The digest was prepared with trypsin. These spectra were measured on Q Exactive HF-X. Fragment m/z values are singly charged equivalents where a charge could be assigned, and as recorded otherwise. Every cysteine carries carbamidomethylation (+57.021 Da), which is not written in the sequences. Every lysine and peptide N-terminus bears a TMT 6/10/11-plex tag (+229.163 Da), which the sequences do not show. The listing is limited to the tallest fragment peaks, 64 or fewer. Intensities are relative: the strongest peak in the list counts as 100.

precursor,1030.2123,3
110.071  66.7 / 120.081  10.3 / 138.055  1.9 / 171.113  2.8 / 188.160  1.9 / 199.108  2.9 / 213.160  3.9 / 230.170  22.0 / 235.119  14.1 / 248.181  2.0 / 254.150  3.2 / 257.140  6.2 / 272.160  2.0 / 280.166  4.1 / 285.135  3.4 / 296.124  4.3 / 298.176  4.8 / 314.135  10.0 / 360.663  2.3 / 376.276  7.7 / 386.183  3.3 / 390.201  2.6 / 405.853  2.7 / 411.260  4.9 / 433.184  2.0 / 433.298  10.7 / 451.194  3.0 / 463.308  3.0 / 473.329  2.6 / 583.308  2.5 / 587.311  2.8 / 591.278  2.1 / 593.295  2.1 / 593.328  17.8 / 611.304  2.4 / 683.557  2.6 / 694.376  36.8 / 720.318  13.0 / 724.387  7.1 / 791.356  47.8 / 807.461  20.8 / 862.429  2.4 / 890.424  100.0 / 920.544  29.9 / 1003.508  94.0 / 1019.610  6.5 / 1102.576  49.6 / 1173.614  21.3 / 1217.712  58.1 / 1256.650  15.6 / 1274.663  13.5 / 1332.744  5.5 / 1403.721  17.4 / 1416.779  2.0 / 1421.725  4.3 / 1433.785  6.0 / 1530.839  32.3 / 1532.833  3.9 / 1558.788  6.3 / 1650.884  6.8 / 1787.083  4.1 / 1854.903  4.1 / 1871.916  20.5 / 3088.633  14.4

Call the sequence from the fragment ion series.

Neutral precursor mass: 3087.615 Da, from m/z 1030.2123 at charge 3+.

The y series is read from the C-terminus and starts from water plus a proton (19.018):
y1 376.276: +357.258 = K(+229.16)
y2 433.298: +57.022 = G
y3 593.328: +160.030 = C(+57.02)
y4 694.376: +101.048 = T
y5 807.461: +113.085 = L/I
y6 920.544: +113.083 = L/I
y7 1019.610: +99.066 = V
y9 1217.712: +198.102 = a gap (could be P + T, in either order)
y10 1332.744: +115.032 = D
y11 1433.785: +101.041 = T
y12 1530.839: +97.054 = P
Interval from the last y ion to the full peptide (MH+): 1557.78 = an unread stretch

b ions read from the N-terminal end; the starting point is a proton (1.007):
b1 390.201: +389.194 = C(+57.02) with the terminal +229.16
b3 591.278: +201.077 = a gap (could be N + S, in either order)
b4 720.318: +129.040 = E
b5 791.356: +71.038 = A
b6 890.424: +99.068 = V
b7 1003.508: +113.084 = L/I
b8 1102.576: +99.068 = V
b9 1173.614: +71.038 = A
b10 1274.663: +101.049 = T
b11 1421.725: +147.062 = F
b12 1558.788: +137.063 = H
b(n) 1871.916: +313.128 = an unread stretch

What the steps support is C(201.077 Da)EAVLVATFHPTD(198.102 Da)VLLTCGK; they leave the rest open. Leu and Ile weigh the same, so both are written L.

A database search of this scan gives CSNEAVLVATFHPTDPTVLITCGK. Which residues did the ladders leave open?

SN weighs 201.075, for the gap of 201.077.
PT weighs 198.100, for the gap of 198.102.
The whole peptide comes to 3087.614 Da, against 3087.615 measured.

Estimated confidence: near certain, 99%
Fragment ions: 890.42: b6, 1003.51: b7, 110.07: immonium H, 1217.71: y9, 1102.58: b8, 791.36: b5, 694.38: y4, 1530.84: y12, 920.54: y6, 230.17: tag ion, 1173.61: b9, 807.46: y5, 1871.92: b15, 593.33: y3, 1403.72: b11-H2O, 1256.65: b10-H2O, 3088.63: parent, 235.12: int. HP, 1274.66: b10, 720.32: b4, 433.30: y2, 120.08: immonium F, 314.14: int. PTD, 376.28: y1, 1650.88: y13-NH3, 1019.61: y7, 1558.79: b12, 257.14: int. FH-CO, 1433.79: y11, 1332.74: y10, 411.26: int. PTVL, 298.18: int. PTV, 296.12: int. PTD-H2O, 1421.73: b11, 280.17: int. PTV-H2O, 1854.90: b15-NH3, 213.16: int. VL, 285.14: int. FH, 386.18: int. TFH, 254.15: int. VAT-H2O, 451.19: int. HPTD, 199.11: int. PT, 171.11: int. AV, 390.20: b1, 862.43: a6, 611.30: int. PTDPTV, 591.28: b3, 272.16: int. VAT